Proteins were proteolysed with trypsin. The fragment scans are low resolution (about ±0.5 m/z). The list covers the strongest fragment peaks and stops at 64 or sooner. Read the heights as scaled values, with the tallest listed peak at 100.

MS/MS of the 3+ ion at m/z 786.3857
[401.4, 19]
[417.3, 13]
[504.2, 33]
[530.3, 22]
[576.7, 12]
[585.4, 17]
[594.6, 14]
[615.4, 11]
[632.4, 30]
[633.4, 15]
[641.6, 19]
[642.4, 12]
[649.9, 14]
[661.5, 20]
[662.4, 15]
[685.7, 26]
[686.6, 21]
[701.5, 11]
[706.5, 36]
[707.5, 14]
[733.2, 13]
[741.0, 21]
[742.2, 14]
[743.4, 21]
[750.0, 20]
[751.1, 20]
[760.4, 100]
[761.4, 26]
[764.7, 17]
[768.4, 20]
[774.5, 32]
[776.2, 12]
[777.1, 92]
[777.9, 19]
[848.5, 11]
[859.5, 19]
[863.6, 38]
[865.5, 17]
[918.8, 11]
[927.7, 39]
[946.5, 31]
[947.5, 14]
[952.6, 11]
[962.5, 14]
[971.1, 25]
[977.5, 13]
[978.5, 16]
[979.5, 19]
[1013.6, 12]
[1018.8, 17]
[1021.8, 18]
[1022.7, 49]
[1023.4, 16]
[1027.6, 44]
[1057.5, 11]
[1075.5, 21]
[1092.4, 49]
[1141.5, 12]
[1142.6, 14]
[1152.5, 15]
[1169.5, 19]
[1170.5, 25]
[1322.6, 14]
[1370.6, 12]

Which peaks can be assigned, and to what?
417.3  y3
504.2  y4
632.4  y5
760.4  y6
859.5  y7
946.5  y8
1075.5  y9
1169.5  b9
585.4  b9²⁺
706.5  b11²⁺
750.0  b12²⁺
863.6  b14²⁺
927.7  b15²⁺
971.1  b16²⁺
1027.6  b17²⁺
1092.4  b18²⁺
633.4  y5 13C
761.4  y6 13C
947.5  y8 13C

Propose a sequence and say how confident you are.
YERDSNQYLLESVQQSLER (prob. 99%)

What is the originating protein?
glutamate dehydrogenase [NAD(P)(+)] (CGI_10017227, K1QRQ2), residues 441 to 459 (shared; other genes: 6).

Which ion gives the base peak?
m/z: 760.4 | Ion: y6 | Description: the last 6 residues (QQSLER), charge 1+